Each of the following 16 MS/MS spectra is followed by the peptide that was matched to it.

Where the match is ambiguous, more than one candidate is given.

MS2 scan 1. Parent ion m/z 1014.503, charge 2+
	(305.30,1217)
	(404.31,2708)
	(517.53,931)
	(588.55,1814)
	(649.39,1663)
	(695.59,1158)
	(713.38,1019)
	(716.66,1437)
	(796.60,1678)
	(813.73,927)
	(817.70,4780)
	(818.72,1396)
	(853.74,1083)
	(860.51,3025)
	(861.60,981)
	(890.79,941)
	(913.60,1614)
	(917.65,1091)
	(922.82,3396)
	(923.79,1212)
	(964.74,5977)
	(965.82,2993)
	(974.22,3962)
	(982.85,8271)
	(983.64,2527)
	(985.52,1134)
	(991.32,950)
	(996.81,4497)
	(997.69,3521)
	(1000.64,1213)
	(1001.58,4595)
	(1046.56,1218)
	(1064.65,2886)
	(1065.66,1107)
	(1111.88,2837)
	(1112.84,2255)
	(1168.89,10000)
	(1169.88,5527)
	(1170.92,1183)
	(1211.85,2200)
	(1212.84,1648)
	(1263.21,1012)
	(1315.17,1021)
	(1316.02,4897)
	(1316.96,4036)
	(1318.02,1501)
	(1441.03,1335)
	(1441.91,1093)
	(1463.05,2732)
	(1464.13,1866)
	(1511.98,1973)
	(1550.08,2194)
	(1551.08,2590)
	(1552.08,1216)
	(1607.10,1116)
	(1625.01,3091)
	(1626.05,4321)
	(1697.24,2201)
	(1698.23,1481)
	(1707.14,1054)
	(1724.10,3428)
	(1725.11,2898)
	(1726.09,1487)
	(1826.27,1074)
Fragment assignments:
- y(3) +TGK, 305.30
- y(5) +IV, 517.53
- y(6) +A, 588.55
- y(7) +Q, 716.66
- y(8) +T, 817.70
- y(9) +F, 964.74
- y(10) +F, 1111.88
- y(11) +G, 1168.89
- y(12) +F, 1316.02
- y(13) +M(ox), 1463.05
- y(14) +S, 1550.08
- y(16)^2+ +M(ox)F, 922.82
- b(7), 860.51
- b(8) +G, 917.65
- b(9) +F, 1064.65
- b(10) +F, 1211.85
- b(13) +TQA, 1511.98
- b(14) +I, 1625.01
- b(15) +V, 1724.10
- b(6)-18, 695.59
- y(8) isotope, 818.72
- b(7) isotope, 861.60
- y(9) isotope, 965.82
- b(9) isotope, 1065.66
- y(10) isotope, 1112.84
- y(11) isotope, 1169.88
- b(10) isotope, 1212.84
- y(12) isotope, 1316.96
- y(13) isotope, 1464.13
- y(14) isotope, 1551.08
- b(15) isotope, 1725.11
Candidate: LAM(ox)FSM(ox)FGFFTQAIVTGK
Posterior probability: 0.99
Chemical formula: C95H142N20O25S2

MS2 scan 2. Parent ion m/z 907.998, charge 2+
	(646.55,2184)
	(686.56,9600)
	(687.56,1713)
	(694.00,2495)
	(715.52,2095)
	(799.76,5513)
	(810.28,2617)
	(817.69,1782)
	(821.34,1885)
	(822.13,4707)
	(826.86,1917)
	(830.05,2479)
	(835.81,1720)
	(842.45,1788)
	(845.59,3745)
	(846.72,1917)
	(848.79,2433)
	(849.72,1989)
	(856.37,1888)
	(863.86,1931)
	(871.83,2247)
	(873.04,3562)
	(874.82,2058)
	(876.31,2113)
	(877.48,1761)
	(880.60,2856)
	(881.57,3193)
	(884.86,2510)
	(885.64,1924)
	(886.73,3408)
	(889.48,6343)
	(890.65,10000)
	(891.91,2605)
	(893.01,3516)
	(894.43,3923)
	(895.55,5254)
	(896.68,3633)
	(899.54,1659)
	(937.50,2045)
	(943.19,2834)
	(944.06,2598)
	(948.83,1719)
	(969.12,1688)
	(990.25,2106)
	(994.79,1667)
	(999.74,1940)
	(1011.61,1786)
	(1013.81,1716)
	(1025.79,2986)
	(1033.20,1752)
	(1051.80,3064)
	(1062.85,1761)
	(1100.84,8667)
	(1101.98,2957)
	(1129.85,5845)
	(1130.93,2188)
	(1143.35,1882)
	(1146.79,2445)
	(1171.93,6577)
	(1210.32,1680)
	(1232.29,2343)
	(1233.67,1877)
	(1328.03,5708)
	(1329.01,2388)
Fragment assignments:
- y(6), 686.56
- y(7) +I, 799.76
- y(10) +GML, 1100.84
- y(11) +A, 1171.93
- y(13) +GV, 1328.03
- b(7), 715.52
- b(11), 1129.85
- y(9)-18, 1025.79
- y(10) isotope, 1101.98
- b(11) isotope, 1130.93
- y(13) isotope, 1329.01
Candidate: WAMVGVAGMLIPEVLTK
Posterior probability: 0.90
Chemical formula: C84H139N19O21S2

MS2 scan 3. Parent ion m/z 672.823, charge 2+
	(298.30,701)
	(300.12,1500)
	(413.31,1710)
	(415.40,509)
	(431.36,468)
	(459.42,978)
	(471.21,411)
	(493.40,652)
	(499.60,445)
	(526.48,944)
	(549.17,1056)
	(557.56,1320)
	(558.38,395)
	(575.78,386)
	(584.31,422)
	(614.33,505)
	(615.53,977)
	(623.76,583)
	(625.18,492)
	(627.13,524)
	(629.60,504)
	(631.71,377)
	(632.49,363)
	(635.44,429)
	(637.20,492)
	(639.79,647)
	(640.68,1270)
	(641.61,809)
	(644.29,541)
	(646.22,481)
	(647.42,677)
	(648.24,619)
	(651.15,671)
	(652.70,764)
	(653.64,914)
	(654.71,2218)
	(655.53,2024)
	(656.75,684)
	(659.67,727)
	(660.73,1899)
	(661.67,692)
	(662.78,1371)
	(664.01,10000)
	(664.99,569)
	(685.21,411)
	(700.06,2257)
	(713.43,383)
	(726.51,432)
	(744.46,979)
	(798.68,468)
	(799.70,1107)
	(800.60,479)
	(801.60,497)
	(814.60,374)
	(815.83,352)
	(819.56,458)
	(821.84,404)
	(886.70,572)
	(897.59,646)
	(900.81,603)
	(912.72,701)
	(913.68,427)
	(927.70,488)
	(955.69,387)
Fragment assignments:
- y(3) +QQR, 431.36
- y(5) +AL, 615.53
- y(6) +E, 744.46
- y(3)-18, 413.31
- b(4)-17, 471.21
- b(5)-17, 584.31
- prec-18^2+, 664.01
Candidate: QEDDIEALQQR
Posterior probability: 0.90
Chemical formula: C54H89N17O23

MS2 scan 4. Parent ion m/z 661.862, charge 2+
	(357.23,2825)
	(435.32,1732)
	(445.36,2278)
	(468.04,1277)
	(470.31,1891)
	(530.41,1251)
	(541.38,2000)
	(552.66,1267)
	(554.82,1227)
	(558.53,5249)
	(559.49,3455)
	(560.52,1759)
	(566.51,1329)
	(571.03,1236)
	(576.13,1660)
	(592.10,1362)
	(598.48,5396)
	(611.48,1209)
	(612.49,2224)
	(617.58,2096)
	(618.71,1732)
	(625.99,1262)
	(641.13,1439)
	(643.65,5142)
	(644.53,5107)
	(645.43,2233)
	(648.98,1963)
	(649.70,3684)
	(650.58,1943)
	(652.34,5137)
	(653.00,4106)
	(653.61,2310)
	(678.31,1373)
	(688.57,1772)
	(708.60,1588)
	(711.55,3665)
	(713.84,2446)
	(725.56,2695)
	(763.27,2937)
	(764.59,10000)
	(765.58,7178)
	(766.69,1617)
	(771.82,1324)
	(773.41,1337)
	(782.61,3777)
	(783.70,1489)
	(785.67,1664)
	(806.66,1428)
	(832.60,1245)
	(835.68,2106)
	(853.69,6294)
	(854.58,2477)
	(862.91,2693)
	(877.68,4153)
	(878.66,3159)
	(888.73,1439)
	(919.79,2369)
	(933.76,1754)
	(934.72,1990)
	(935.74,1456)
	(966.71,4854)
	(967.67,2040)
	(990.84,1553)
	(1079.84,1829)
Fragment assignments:
- y(3) +M(ox)LR, 435.32
- y(4) +Y, 598.48
- y(5) +L, 711.55
- y(6) +A, 782.61
- y(7) +A, 853.69
- y(8) +L, 966.71
- y(9) +I, 1079.84
- b(3) +NEI, 357.23
- b(4) +L, 470.31
- b(5) +A, 541.38
- b(6) +A, 612.49
- b(7) +L, 725.56
- b(8) +Y, 888.73
- prec-18^2+, 653.00
- y(6) isotope, 783.70
- y(7) isotope, 854.58
- y(8) isotope, 967.67
Candidate: NEILAALYM(ox)LR
Posterior probability: 0.99
Chemical formula: C59H99N15O17S

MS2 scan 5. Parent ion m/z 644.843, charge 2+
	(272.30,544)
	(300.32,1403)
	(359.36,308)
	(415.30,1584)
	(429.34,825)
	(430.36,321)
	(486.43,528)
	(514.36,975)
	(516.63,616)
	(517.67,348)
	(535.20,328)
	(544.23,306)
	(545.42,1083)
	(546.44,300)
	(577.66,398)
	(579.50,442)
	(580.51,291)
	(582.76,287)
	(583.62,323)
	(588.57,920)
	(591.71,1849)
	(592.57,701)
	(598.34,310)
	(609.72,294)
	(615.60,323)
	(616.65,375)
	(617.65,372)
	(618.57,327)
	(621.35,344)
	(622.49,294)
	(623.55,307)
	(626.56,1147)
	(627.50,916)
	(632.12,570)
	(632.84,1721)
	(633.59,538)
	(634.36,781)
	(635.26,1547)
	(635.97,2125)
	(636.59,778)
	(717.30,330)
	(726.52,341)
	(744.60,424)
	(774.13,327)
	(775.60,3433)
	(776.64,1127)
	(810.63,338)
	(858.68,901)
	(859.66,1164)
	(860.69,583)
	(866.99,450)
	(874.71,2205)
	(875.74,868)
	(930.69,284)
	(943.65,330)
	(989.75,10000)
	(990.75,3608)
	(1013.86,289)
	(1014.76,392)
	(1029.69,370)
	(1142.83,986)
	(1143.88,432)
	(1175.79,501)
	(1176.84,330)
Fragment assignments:
- y(3) +VIK, 359.36
- y(5) +GE, 545.42
- y(7) +ET, 775.60
- y(8) +V, 874.71
- y(9) +D, 989.75
- y(10) +W, 1175.79
- y(10)^2+, 588.57
- b(2) +IW, 300.32
- b(3) +D, 415.30
- b(4) +V, 514.36
- b(6) +ET, 744.60
- b(8) +GE, 930.69
- b(9) +V, 1029.69
- b(10) +I, 1142.83
- b(6)-18, 726.52
- a(2), 272.30
- prec-18^2+, 635.97
- y(5) isotope, 546.44
- y(7) isotope, 776.64
- y(8) isotope, 875.74
- y(9) isotope, 990.75
- b(10) isotope, 1143.88
- y(10) isotope, 1176.84
Candidate: IWDVETGEVIK
Posterior probability: 0.99
Chemical formula: C59H93N13O19

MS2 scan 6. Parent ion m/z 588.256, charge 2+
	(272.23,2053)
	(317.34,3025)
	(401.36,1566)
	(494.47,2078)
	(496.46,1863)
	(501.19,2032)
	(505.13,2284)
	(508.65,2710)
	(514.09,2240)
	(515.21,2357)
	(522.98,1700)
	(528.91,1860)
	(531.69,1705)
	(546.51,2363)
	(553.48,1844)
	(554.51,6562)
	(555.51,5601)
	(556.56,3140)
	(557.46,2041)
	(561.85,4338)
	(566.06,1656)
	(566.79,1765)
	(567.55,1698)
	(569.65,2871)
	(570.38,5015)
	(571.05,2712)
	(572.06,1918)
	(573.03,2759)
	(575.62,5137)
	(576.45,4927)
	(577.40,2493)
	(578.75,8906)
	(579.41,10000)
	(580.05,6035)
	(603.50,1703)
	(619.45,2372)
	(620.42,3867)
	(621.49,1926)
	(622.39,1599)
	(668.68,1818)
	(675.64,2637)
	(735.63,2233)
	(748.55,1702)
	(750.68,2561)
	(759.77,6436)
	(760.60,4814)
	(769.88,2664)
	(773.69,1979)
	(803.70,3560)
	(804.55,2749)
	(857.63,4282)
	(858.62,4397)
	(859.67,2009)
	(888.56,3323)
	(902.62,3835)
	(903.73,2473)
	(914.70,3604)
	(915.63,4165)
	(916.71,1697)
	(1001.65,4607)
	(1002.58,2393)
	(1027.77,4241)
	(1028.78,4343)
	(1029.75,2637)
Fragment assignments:
- y(8)^2+, 531.69
- b(4), 501.19
- prec-18^2+, 579.41
- prec-17^2+, 580.05
Candidate: (ac)-AEEEEEEIR
Posterior probability: 0.99
Chemical formula: C47H74N12O23

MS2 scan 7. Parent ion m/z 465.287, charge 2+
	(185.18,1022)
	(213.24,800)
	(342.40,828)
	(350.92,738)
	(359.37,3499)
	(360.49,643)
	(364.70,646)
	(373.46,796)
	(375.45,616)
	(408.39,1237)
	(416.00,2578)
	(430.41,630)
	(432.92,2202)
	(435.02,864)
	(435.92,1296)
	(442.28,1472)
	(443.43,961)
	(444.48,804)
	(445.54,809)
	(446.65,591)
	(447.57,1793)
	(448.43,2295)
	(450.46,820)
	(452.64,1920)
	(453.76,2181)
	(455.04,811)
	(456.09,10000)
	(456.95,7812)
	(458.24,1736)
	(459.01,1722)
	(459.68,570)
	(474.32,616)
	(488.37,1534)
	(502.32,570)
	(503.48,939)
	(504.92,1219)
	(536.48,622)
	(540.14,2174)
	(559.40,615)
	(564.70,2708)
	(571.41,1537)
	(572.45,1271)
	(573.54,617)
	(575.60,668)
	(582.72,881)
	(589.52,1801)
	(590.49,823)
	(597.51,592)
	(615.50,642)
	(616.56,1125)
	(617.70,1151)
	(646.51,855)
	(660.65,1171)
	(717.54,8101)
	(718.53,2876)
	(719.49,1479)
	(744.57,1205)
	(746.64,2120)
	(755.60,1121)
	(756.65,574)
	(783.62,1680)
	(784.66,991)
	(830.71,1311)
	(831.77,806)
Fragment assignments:
- y(3) +VLK, 359.37
- y(4) +D, 474.32
- y(5) +D, 589.52
- y(6) +K, 717.54
- y(7) +L, 830.71
- y(7)^2+, 416.00
- b(2) +VL, 213.24
- b(5) +KDD, 571.41
- b(7) +VL, 783.62
- a(2), 185.18
- prec-18^2+, 456.09
- y(3) isotope, 360.49
- y(5) isotope, 590.49
- y(6) isotope, 718.53
- b(7) isotope, 784.66
- y(7) isotope, 831.77
Candidate: VLKDDVLK
Posterior probability: 0.99
Chemical formula: C42H76N10O13

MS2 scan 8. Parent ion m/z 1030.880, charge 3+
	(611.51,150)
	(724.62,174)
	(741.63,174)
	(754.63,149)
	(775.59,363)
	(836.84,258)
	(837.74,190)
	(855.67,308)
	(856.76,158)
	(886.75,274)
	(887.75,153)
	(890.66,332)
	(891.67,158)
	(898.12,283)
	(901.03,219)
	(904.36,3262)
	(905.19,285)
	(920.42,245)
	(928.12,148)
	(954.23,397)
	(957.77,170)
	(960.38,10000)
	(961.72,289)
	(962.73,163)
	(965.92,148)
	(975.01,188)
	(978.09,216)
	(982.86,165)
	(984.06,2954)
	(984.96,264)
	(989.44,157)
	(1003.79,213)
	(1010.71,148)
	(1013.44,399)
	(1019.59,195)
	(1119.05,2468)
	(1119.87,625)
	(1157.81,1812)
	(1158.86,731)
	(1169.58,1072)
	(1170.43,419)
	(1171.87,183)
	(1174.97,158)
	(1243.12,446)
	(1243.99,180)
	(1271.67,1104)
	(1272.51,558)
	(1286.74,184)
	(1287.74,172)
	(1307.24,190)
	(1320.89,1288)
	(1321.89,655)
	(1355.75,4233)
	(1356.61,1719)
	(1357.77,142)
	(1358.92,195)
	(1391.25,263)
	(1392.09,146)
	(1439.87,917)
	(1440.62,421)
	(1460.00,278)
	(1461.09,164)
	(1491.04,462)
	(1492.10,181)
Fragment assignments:
- y(22)^2+, 1119.05
- y(23)^2+ +T, 1169.58
- y(25)^2+ +GF, 1271.67
Candidate: AAAPAPAGFTPPELKPDTPSPIFGGSTGGLLR
Posterior probability: 0.90
Chemical formula: C141H220N36O42

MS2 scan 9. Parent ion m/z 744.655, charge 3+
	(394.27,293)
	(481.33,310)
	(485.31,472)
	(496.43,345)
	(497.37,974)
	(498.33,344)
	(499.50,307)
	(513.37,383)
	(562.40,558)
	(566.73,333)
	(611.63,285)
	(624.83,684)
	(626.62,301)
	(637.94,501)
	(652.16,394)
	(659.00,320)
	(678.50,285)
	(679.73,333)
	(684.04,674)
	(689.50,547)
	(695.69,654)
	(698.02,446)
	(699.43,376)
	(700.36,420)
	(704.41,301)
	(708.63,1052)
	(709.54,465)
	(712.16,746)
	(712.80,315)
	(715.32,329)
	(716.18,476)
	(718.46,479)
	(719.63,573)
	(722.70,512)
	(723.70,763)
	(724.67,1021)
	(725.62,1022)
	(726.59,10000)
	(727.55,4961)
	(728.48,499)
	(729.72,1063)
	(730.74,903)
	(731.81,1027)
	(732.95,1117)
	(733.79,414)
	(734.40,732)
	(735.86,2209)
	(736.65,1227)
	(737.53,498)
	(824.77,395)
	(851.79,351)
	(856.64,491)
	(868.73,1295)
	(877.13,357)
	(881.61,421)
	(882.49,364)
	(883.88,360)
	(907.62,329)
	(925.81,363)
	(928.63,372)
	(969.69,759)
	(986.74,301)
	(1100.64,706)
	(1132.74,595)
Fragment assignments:
- y(5), 497.37
- y(6) +E, 626.62
- y(8) +DD, 856.64
- y(10) +DE, 1100.64
- b(4), 513.37
- b(8), 969.69
- b(9) +Y, 1132.74
- b(14)^2+, 868.73
- y(5) isotope, 498.33
Candidate: QQQQQQEAYDEDDEPAGPR
Posterior probability: 0.90
Chemical formula: C90H134N28O39

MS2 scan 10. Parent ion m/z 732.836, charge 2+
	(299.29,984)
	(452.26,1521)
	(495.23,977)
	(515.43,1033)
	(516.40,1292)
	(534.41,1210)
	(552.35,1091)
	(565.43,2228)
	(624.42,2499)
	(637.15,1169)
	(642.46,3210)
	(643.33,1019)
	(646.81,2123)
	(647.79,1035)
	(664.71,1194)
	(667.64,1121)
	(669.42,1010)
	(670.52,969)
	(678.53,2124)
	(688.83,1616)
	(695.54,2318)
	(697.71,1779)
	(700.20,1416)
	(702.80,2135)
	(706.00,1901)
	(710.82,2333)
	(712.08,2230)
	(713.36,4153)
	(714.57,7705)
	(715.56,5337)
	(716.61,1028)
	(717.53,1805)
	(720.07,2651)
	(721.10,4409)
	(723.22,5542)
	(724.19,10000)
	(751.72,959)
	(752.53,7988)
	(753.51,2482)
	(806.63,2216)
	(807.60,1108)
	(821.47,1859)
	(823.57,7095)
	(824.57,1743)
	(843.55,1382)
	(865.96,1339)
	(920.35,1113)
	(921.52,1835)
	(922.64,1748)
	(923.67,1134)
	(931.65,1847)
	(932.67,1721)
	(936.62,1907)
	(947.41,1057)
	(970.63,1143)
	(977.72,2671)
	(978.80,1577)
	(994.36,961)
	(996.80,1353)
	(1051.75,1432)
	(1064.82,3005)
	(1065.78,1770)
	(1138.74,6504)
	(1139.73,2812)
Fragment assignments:
- y(6), 695.54
- y(7) +G, 752.53
- y(8) +A, 823.57
- y(9) +L, 936.62
- y(10) +D, 1051.75
- y(11) +S, 1138.74
- b(5), 642.46
- b(6) +A, 713.36
- b(9) +GAE, 970.63
- a(2), 299.29
- y(5) or b(5)-18, 624.42
- prec-18^2+, 724.19
- b(5) isotope, 643.33
- y(7) isotope, 753.51
- y(8) isotope, 824.57
- y(11) isotope, 1139.73
Candidate: YYSDLAGAENAYK
Posterior probability: 0.99
Chemical formula: C66H93N15O23

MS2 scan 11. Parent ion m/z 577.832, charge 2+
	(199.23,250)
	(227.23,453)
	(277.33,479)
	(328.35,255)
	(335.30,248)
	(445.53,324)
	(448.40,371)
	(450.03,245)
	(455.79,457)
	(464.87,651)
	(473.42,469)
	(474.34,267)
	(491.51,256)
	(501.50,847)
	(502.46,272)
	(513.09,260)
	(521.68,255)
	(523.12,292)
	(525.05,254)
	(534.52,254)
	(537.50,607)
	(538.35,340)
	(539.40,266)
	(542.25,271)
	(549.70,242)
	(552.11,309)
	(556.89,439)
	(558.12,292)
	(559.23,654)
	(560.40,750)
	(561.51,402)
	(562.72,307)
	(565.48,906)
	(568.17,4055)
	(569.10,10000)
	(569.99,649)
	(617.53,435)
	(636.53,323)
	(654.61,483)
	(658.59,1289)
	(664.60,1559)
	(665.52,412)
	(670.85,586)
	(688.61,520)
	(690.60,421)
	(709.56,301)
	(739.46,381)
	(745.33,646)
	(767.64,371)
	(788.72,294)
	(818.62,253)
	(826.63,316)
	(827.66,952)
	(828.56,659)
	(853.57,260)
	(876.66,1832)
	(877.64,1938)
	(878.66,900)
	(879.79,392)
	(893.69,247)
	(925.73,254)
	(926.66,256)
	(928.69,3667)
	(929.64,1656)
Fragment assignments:
- y(5), 501.50
- y(6) +Y, 664.60
- y(7) +Y, 827.66
- y(8) +T, 928.69
- b(3) +LLT, 328.35
- b(4) +Y, 491.51
- b(5) +Y, 654.61
- b(4)-18, 473.42
- b(5)-18, 636.53
- prec-18^2+, 569.10
- y(5) isotope, 502.46
- y(6) isotope, 665.52
- y(8) isotope, 929.64
Candidate: LLTYYGGLVR
Posterior probability: 0.99
Chemical formula: C55H87N13O14

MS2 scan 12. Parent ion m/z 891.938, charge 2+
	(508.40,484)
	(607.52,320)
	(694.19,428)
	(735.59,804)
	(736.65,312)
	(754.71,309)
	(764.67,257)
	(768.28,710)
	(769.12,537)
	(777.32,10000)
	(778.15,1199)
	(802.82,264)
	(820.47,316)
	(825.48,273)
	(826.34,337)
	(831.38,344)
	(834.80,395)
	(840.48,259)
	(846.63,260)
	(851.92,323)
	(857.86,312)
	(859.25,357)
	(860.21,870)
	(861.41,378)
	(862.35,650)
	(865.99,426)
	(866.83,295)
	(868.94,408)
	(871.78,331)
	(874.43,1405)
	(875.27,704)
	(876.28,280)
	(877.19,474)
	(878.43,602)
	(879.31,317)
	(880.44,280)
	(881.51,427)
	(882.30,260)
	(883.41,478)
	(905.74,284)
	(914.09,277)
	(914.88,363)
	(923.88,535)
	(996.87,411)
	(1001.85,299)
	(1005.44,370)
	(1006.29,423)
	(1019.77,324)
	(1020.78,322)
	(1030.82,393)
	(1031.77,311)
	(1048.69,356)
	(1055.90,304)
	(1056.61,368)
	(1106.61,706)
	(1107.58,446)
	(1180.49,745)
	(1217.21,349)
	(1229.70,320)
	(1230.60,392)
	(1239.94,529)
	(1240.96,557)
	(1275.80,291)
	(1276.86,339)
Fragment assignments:
- y(4), 508.40
- y(5) +V, 607.52
- y(6) +Q, 735.59
- y(8) +AV, 905.74
- y(9) +N, 1019.77
- y(14)^2+, 777.32
- b(8), 878.43
- b(10) +AV, 1048.69
- b(12) +QV, 1275.80
- y(6) isotope, 736.65
- b(8) isotope, 879.31
Candidate: TEPTDGYNAVQVGYLR
Posterior probability: 0.99
Chemical formula: C78H119N21O27

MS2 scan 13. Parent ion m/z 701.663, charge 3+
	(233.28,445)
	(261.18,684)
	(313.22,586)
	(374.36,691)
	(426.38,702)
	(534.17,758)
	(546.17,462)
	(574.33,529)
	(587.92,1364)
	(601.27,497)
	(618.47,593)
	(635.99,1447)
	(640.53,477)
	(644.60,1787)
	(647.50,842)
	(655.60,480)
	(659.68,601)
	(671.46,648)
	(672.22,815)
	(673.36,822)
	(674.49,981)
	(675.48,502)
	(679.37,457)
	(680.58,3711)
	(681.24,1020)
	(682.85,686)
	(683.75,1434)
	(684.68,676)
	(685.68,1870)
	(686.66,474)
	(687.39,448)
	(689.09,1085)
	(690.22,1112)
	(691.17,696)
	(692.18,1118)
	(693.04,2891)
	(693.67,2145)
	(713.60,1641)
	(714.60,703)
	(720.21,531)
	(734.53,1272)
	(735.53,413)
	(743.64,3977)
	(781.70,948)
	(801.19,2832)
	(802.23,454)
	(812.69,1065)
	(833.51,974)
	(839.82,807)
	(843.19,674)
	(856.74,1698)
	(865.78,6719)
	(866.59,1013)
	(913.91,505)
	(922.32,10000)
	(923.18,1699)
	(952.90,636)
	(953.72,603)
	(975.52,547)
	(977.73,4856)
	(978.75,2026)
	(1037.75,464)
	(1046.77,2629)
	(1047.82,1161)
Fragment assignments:
- y(4), 534.17
- y(5) +L, 647.50
- y(7) +VS, 833.51
- y(11)^2+, 644.60
- y(13)^2+ +PT, 743.64
- y(14)^2+ +D, 801.19
- y(15)^2+ +E, 865.78
- y(16)^2+ +L, 922.32
- b(2) +M(ox)L, 261.18
- b(3) +L, 374.36
- b(5) +ED, 618.47
- b(11)^2+, 635.99
- b(15)^2+, 843.19
- a(2), 233.28
- b(12)^2+ or y(12)-18^2+, 685.68
- y(13)-18^2+ or y(6), 734.53
Candidate: M(ox)LLEDPTHLGM(ox)VSLDEDR
Posterior probability: 0.99
Chemical formula: C87H143N23O33S2

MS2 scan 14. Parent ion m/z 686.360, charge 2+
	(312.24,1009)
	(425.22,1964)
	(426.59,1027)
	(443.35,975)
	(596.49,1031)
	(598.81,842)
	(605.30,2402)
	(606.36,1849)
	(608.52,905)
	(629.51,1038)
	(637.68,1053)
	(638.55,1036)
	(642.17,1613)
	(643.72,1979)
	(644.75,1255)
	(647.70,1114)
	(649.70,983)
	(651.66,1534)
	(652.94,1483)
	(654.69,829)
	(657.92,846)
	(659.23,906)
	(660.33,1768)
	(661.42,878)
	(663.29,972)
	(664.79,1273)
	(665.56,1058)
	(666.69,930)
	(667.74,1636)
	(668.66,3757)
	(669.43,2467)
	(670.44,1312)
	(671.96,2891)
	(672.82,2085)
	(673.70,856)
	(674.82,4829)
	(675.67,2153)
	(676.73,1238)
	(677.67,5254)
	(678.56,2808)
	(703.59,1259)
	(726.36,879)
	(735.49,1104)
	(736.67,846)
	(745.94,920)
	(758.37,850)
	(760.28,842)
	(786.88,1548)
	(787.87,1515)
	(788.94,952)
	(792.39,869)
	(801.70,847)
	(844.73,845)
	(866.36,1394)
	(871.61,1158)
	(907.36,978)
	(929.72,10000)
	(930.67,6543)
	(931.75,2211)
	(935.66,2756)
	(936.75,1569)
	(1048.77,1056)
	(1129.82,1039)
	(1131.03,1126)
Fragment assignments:
- y(9), 929.72
- b(4), 443.35
- b(7) +PEG, 726.36
- b(3)-18, 312.24
- b(4)-18, 425.22
- prec-18^2+, 677.67
- y(9) isotope, 930.67
Candidate: IESIPEGTNLGNK
Posterior probability: 0.90
Chemical formula: C58H98N16O22

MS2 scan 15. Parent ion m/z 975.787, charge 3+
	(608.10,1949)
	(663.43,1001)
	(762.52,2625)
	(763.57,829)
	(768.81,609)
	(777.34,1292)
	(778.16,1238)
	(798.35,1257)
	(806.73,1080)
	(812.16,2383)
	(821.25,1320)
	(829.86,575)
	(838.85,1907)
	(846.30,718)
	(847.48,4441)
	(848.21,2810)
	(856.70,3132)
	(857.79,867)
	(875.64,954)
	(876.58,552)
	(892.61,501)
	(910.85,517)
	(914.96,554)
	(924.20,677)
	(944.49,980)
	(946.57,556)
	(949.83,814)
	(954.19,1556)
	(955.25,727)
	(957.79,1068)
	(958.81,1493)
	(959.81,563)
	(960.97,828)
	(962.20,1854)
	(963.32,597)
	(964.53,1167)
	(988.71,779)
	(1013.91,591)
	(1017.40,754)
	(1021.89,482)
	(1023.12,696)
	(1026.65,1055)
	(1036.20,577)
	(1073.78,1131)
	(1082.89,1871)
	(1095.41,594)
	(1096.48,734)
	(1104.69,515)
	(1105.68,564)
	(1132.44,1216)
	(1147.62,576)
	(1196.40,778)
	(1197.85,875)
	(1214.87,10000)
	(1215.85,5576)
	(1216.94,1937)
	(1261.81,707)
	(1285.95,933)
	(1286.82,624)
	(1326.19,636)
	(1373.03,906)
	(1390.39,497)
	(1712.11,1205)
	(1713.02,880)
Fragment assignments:
- y(5), 663.43
- y(6) +V, 762.52
- y(7) +I, 875.64
- y(8) +L, 988.71
- y(10) +PE, 1214.87
- y(10)^2+, 608.10
- y(11) +A, 1285.95
- y(12) +S, 1373.03
- b(15)^2+, 821.25
- b(16) +A, 1712.11
- b(20)^2+, 1082.89
- b(21)^2+ +V, 1132.44
- b(25)^2+, 1390.39
- y(10)-17, 1197.85
- y(14)-18^2+, 806.73
- b(15)-18^2+, 812.16
- b(16)-18^2+, 847.48
- b(19)-18^2+, 1017.40
- b(20)-18^2+, 1073.78
- b(8) or b(16)^2+, 856.70
- y(6) isotope, 763.57
- y(7) isotope, 876.58
- y(10) isotope, 1215.85
- y(11) isotope, 1286.82
- b(16) isotope, 1713.02
Candidate: VAVDDQVEHSDTQESAPELIVEEEEK
Posterior probability: 0.90
Chemical formula: C122H193N31O52

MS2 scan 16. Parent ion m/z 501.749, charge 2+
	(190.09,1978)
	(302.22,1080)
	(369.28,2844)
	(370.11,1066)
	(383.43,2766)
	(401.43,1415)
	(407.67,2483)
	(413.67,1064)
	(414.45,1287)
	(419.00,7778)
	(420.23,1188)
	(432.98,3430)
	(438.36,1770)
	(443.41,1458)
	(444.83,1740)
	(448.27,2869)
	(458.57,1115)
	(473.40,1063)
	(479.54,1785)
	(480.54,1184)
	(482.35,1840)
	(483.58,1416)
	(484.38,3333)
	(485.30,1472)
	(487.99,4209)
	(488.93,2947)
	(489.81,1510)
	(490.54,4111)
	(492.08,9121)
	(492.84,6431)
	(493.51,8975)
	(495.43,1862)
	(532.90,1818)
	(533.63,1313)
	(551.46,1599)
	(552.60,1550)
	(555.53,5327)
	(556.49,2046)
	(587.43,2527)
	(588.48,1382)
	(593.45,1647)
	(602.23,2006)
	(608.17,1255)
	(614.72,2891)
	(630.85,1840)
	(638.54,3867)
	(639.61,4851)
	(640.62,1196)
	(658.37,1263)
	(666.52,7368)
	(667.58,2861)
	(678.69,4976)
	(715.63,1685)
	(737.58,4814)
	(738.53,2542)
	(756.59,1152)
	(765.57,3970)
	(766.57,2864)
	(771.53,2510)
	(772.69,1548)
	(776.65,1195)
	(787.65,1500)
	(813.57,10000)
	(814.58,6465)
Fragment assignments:
- y(4), 458.57
- y(5) +P, 555.53
- y(7) +EE, 813.57
- b(1) +(ac)-M(ox), 190.09
- b(3) +EE, 448.27
- b(5) +PL, 658.37
- b(6) +L, 771.53
- y(5) isotope, 556.49
- b(6) isotope, 772.69
- y(7) isotope, 814.58
Candidate: (ac)-M(ox)EEPLLGR
Posterior probability: 0.95
Chemical formula: C42H71N11O15S

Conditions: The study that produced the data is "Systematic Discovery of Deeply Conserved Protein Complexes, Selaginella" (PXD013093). The analysed material came from Selaginella moellendorffii. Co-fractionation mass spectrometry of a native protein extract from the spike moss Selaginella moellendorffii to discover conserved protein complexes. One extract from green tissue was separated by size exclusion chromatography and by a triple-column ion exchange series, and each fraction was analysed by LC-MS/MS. Protein digestion was performed with trypsin. Acquired on Orbitrap Fusion Lumos. Fragments were measured at unit resolution, so match them within 0.5 m/z.